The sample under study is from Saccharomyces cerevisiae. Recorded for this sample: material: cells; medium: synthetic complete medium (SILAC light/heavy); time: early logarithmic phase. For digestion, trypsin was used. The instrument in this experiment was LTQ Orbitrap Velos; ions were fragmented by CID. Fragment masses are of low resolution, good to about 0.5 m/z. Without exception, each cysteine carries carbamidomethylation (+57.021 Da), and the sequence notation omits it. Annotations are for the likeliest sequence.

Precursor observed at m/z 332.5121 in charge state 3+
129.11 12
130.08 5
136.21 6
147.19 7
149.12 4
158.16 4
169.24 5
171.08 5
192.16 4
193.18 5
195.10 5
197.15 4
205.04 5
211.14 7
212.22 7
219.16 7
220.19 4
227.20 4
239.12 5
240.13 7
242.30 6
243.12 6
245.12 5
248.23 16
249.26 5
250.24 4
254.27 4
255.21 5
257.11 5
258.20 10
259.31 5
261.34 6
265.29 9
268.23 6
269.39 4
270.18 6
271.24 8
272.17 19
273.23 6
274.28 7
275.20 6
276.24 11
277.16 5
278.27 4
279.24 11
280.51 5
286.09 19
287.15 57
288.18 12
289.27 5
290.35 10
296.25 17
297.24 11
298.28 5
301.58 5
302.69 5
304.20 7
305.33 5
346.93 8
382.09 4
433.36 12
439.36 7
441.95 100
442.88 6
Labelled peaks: {"147.19": "y1 +K", "129.11": "b2 +AG", "248.23": "a3", "258.20": "b3-H2O or y2-H2O", "276.24": "y2 or b3"}
Top candidate: AGM[Oxidation]LAFLEK
Reliability: likely